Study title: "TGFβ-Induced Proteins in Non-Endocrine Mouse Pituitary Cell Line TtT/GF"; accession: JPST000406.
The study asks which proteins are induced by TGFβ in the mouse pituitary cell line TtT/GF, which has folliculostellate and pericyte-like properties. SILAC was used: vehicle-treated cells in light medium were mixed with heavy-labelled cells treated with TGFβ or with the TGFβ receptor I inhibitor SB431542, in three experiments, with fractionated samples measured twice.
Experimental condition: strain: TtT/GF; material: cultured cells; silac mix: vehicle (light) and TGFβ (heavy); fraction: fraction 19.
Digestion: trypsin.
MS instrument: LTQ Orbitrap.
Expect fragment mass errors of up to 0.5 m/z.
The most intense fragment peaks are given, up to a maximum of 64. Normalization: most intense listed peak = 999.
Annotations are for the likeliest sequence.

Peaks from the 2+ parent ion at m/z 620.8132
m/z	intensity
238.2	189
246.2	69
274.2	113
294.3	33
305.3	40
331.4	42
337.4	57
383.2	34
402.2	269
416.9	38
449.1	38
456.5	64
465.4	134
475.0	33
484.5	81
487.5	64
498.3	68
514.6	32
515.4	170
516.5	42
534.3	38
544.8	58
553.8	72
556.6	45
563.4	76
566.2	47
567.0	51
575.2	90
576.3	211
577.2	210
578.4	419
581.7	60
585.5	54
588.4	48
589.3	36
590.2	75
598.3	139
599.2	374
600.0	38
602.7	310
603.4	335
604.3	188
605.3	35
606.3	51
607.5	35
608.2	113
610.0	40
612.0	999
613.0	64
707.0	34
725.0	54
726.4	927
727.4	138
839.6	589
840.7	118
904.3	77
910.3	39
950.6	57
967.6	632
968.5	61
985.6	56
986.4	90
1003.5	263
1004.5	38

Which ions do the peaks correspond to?
238.2	y2 +GR(+6)
337.4	y3 +V
465.4	y4 +Q
726.4	y6 +TC(cam)
839.6	y7 +I
967.6	y8 +Q
484.5	y8 2+
274.2	b2 +C(cam)L
402.2	b3 +Q
515.4	b4 +I
1003.5	b8
950.6	y8-NH3
498.3	b4-NH3
598.3	b5-H2O
985.6	b8-H2O
986.4	b8-NH3
246.2	a2
612.0	parent-H2O 2+
516.5	b4 M+1
727.4	y6 M+1
840.7	y7 M+1
968.5	y8 M+1
1004.5	b8 M+1

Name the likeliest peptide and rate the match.
C(cam)LQITC(cam)QVGR(+6), 99%